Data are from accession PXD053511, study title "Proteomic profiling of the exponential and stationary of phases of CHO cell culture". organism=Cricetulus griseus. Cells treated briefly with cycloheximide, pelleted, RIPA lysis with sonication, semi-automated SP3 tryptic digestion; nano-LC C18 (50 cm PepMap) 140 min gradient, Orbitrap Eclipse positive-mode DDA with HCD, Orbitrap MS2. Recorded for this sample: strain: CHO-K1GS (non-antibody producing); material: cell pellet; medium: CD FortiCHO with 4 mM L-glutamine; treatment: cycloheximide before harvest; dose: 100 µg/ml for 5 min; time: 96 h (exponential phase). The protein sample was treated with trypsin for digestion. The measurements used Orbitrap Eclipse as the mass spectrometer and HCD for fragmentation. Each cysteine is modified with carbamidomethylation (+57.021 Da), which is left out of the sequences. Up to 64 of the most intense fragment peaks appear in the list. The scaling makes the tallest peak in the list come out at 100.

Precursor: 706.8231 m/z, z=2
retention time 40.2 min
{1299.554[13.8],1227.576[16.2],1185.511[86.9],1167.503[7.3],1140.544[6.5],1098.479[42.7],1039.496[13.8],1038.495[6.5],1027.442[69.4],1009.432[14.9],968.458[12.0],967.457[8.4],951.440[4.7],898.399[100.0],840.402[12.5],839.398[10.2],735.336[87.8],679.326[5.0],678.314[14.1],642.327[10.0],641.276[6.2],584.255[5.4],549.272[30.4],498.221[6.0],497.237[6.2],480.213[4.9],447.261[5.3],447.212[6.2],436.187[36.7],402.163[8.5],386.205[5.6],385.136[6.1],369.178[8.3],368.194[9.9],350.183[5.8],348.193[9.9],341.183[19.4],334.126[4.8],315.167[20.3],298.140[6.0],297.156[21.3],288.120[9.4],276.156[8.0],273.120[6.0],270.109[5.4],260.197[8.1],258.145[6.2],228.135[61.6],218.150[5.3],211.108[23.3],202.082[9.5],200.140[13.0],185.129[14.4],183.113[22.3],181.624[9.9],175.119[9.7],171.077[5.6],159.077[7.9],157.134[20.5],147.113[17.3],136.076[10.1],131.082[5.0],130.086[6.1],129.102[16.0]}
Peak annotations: 129.102 is y1-H2O; 130.086 is y1-NH3; 131.082 is int(SA-CO); 136.076 is imm(Y); 147.113 is y1; 159.077 is int(SA); 200.140 is a2; 202.082 is int(NS); 211.108 is b2-NH3; 228.135 is b2; 258.145 is y2-H2O; 270.109 is int(SAE-H2O); 273.120 is int(NSA); 276.156 is y2; 288.120 is int(SAE); 297.156 is b3-H2O; 298.140 is b3-NH3; 315.167 is b3; 368.194 is b4-H2O; 369.178 is b4-NH3; 386.205 is b4; 402.163 is int(NSAE); 436.187 is y3; 497.237 is b5-H2O; 498.221 is b5-NH3; 549.272 is y4; 584.255 is y10-H2O^2; 641.276 is y11-H2O^2; 678.314 is b6; 735.336 is b7; 898.399 is y7; 1009.432 is y8-H2O; 1027.442 is y8; 1098.479 is y9; 1167.503 is y10-H2O; 1185.511 is y10; 1299.554 is y11
Top candidate: LNSAEYGELCEK, 0.99
Elemental formula: C59H93N15O23S
Theoretical neutral mass: 1411.6289 Da
Matched intensity: 75%
Bonds covered: 11 of 11
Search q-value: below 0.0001
Species: Cricetulus griseus
Observed mass: 1411.632 Da
Residues whose order the peaks leave open: none